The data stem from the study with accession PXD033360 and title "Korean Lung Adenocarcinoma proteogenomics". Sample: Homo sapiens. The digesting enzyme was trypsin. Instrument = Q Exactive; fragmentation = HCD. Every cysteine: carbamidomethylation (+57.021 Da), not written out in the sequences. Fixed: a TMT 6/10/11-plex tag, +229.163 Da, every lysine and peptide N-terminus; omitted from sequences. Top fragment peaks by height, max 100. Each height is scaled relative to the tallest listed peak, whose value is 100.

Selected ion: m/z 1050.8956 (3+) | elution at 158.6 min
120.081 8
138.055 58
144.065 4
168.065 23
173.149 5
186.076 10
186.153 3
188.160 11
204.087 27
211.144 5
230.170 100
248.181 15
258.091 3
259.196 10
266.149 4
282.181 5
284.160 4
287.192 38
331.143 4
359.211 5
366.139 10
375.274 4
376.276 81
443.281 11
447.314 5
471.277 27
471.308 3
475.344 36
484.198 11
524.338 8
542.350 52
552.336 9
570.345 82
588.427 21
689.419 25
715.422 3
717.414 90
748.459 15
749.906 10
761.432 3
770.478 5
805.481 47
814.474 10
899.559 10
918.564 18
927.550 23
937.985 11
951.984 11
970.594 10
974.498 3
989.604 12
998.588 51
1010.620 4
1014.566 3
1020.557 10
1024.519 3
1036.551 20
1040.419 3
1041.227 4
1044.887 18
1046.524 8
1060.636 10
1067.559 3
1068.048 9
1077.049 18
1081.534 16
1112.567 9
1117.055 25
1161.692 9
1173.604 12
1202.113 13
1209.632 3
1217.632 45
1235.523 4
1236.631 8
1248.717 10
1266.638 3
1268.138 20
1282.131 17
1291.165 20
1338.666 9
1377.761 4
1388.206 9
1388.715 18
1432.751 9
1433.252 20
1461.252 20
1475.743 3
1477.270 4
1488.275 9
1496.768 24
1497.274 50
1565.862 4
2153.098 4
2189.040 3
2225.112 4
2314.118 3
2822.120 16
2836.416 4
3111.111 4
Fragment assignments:
376.276 y1
475.344 y2
588.427 y3
748.459 y4
805.481 y5
918.564 y6
989.604 y7
1060.636 y8
1161.692 y9
1248.717 y10
1377.761 y11
2153.098 y18
1077.049 y18 2+
1112.567 y19 2+
1217.632 y21 2+
1291.165 y22 2+
1432.751 y25 2+
287.192 b1
471.277 b3
570.345 b4
717.414 b5
814.474 b6
927.550 b7
998.588 b8
749.906 b12 2+
951.984 b16 2+
1081.534 b19 2+
1117.055 b20 2+
1173.604 b21 2+
1202.113 b22 2+
1282.131 b23 2+
1338.666 b24 2+
1388.206 b25 2+
1068.048 y18-H2O 2+
552.336 b4-H2O
259.196 a1
443.281 a3
542.350 a4
689.419 a5
899.559 a7
970.594 a8
1044.887 precursor-H2O 3+
211.144 int PL
258.091 int PC
266.149 int PSV-H2O
282.181 int PLA
284.160 int PSV
331.143 int LGC
120.081 immonium F
230.170 intact tag
1388.715 b25 2+ 13C
1433.252 y25 2+ 13C
Likeliest peptide: GPSVFPLAPCSRSTSESTAALGCLVK [almost certain, 99%]
Modifications: only the fixed ones; Formula: C131[13C]8H230N34[15N]2O42S2; Calculated mass: 3149.6619 Da; Error: +1.0 ppm; Matched intensity: 71%; Cleavages seen: 19 of 25; Observed mass: 3149.665 Da; Order not shown by the fragments: P2-S3, P9-R12, S13-S15